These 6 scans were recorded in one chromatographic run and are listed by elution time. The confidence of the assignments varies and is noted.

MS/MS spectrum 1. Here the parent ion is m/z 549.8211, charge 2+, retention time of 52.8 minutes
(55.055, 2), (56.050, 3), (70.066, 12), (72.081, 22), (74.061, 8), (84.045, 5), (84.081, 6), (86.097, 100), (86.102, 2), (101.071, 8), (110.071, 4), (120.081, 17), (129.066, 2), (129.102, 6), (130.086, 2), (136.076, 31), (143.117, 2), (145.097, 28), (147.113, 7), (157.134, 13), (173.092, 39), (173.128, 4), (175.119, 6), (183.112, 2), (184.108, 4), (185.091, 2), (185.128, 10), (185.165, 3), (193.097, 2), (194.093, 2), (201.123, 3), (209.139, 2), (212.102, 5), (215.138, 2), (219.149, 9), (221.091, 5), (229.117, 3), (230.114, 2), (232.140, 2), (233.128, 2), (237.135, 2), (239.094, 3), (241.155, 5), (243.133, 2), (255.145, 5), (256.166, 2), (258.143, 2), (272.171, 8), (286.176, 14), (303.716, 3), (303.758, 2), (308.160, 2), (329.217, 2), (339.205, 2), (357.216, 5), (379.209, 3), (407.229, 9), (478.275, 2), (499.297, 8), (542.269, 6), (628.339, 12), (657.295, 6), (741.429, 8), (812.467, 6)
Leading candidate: TALAIENLPR isolated at M+1 (99%)
Modified residues: none
Calculated mass: 1096.6241 Da
Matched intensity: 59%
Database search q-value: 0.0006
Ion assignments: 175.119 y1 +R; 272.171 y2 +P; 499.297 y4 +NL; 628.339 y5 +E; 741.429 y6 +I; 812.467 y7 +A; 173.092 b2 +TA; 286.176 b3 +L; 357.216 b4 +A; 255.145 y2-NH3; 339.205 b4-H2O; 74.061 a1; 145.097 a2; 329.217 a4; 157.134 internal AL-CO; 185.128 internal AL; 215.138 internal IE-CO; 243.133 internal IE; 256.166 internal ALA; 70.066 imm P; 84.045 imm E-H2O; 86.097 imm L/I

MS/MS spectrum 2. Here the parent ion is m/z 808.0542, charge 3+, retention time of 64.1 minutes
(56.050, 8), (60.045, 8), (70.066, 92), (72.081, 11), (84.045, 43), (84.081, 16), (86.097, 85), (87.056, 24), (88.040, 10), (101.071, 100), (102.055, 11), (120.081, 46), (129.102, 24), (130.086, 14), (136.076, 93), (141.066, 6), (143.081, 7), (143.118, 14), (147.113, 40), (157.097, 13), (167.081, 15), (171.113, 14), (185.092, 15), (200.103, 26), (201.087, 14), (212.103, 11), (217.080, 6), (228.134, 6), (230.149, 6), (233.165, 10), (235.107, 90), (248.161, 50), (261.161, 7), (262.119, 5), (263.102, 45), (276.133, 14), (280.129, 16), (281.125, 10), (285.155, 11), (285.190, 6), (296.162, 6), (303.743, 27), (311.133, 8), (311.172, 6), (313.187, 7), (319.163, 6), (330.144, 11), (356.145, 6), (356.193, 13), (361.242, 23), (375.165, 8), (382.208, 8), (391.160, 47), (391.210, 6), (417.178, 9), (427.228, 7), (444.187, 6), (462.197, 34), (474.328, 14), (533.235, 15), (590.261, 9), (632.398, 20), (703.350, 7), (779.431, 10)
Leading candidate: DFQAAGLNPSYSENFM[+15.9949]GTLLTK isolated at M+2 (95%)
Modified residues: oxidation on M16
Calculated mass: 2419.1366 Da
Matched intensity: 86%
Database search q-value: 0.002
Source protein: 2-dehydropantoate 2-reductase (FTRO_0070590, A0A3F3H0X3)
Position in protein: 168-189
Species: Fructobacillus tropaeoli
Ion assignments: 147.113 y1 +K; 248.161 y2 +T; 361.242 y3 +L; 474.328 y4 +L; 632.398 y6 +GT; 779.431 y7 +M[+15.9949]; 263.102 b2 +DF; 391.160 b3 +Q; 462.197 b4 +A; 533.235 b5 +A; 590.261 b6 +G; 129.102 y1-H2O; 130.086 y1-NH3; 230.149 y2-H2O; 444.187 b4-H2O; 88.040 a1; 235.107 a2; 143.081 internal AA; 143.118 internal GL-CO; 157.097 internal PS-CO; 167.081 internal PS-H2O; 171.113 internal GL; 185.092 internal PS; 200.103 internal QA; 212.103 internal NP; 217.080 internal SE; 228.134 internal LN; 262.119 internal NF; 276.133 internal FQ; 285.155 internal GLN; 313.187 internal AAGL; 356.193 internal AGLN; 382.208 internal GLNP; 60.045 imm S; 70.066 imm P; 84.045 imm E-H2O; 84.081 imm K-NH3; 86.097 imm L/I; 87.056 imm N; 101.071 imm Q; 102.055 imm E; 120.081 imm F; 136.076 imm Y

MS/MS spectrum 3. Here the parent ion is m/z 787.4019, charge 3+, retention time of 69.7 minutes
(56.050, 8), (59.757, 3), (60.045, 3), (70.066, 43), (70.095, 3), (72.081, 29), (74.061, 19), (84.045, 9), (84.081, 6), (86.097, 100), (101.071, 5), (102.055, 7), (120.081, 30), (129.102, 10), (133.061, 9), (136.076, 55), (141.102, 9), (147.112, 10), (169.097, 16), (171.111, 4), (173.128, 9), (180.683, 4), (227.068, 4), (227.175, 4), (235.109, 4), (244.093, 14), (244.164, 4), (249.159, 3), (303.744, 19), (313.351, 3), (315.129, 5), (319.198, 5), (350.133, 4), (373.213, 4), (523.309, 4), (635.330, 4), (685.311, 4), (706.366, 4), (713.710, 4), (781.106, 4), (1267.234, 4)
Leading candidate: DQAEQLILYTPAYFANTTTAK isolated at M+1 (70%); other (30%)
Ion assignments: 147.112 y1 +K; 74.061 y1++; 319.198 y3 +TA; 635.330 y6 +NTT; 706.366 y7 +A; 244.093 b2 +DQ; 315.129 b3 +A; 685.311 b6 +EQL; 129.102 y1-H2O; 227.068 b2-NH3; 141.102 internal PA-CO; 169.097 internal PA; 227.175 internal LI; 235.109 internal AY; 70.066 imm P; 84.045 imm E-H2O; 84.081 imm K-NH3; 86.097 imm L/I; 101.071 imm Q; 102.055 imm E; 120.081 imm F; 136.076 imm Y

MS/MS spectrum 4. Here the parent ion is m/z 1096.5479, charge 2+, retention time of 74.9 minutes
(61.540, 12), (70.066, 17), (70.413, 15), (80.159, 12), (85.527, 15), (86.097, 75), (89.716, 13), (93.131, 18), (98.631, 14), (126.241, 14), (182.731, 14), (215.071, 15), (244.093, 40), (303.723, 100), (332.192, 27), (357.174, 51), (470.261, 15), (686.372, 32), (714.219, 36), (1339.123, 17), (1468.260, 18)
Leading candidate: QDILDQIDGVNFFPAWGQK isolated at M+1 (85%); other (15%)
Modified residues: none
Calculated mass: 2190.0746 Da
Matched intensity: 45%
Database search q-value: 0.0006
Source protein: Isoleucine--tRNA ligase (ileS, A0A3F3H804)
Position in protein: 423-441
Species: Fructobacillus tropaeoli
Ion assignments: 332.192 y3 +GQK; 686.372 y6 +PAW; 244.093 b2 +QD; 357.174 b3 +I; 470.261 b4 +L; 70.066 imm P; 86.097 imm L/I

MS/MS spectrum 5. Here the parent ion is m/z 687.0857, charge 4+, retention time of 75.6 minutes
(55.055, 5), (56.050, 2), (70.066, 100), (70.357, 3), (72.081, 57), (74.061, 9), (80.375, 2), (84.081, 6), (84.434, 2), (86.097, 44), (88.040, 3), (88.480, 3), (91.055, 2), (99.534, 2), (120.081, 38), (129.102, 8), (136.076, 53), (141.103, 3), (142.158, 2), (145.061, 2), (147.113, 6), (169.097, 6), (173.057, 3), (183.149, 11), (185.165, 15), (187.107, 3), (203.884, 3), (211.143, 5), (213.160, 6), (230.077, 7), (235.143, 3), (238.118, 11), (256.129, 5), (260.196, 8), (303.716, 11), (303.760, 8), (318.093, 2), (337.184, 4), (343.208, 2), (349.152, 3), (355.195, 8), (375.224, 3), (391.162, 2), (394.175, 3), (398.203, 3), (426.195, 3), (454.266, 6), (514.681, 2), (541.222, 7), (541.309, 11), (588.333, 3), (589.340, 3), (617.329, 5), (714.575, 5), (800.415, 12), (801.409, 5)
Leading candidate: DGGFEEYFTAPASVVYPIPDNVDLK isolated at M+2 (50%); other (50%)
Ion assignments: 147.113 y1 +K; 74.061 y1++; 260.196 y2 +L; 375.224 y3 +D; 588.333 y5 +NV; 800.415 y7 +PD; 173.057 b2 +DG; 230.077 b3 +G; 129.102 y1-H2O; 88.040 a1; 145.061 a2; 141.103 internal AP-CO; 169.097 internal AP; 183.149 internal PI-CO; 187.107 internal SV; 211.143 internal PI; 238.118 internal PAS-H2O; 256.129 internal PAS; 355.195 internal PASV; 391.162 internal GGFE; 426.195 internal PDNV; 454.266 internal PASVV; 541.222 internal PDNVD; 617.329 internal PASVVY; 70.066 imm P; 72.081 imm V; 84.081 imm K-NH3; 86.097 imm L/I; 120.081 imm F; 136.076 imm Y; 589.340 y5 isotope

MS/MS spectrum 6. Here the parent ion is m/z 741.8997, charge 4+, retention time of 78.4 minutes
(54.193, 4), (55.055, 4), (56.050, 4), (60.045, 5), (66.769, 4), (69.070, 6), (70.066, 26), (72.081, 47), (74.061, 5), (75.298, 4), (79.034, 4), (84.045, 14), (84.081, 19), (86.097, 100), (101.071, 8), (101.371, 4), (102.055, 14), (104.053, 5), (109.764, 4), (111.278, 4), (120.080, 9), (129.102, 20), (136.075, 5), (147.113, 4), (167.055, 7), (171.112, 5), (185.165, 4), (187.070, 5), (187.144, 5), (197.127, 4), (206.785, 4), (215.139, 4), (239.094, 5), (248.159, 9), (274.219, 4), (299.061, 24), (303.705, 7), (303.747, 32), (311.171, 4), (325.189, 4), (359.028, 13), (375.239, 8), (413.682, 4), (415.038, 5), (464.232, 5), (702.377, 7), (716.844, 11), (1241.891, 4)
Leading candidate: KFVPTELGEIVQTIVEDKFPDITDTK isolated at M+2 (45%); other (55%)
Ion assignments: 147.113 y1 +K; 74.061 y1++; 248.159 y2 +T; 464.232 y4 +TD; 375.239 b3 +KFV; 702.377 b6 +PTE; 129.102 y1-H2O; 171.112 internal LG; 187.070 internal GE; 187.144 internal TI-CO; 197.127 internal VP; 215.139 internal TI; 70.066 imm P; 72.081 imm V; 84.045 imm E-H2O; 84.081 imm K-NH3; 86.097 imm L/I; 101.071 imm Q; 102.055 imm E; 120.080 imm F

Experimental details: The specimen is from Fructobacillus tropaeoli. Recorded for this sample: strain: CRL 2034; material: cell-free extract; medium: MRSf; time: 24 h growth; extract: size-exclusion chromatography selenium peak fraction, trypsin digest. The peptides come from proteins digested with trypsin. Instrument: Q Exactive HF, HCD.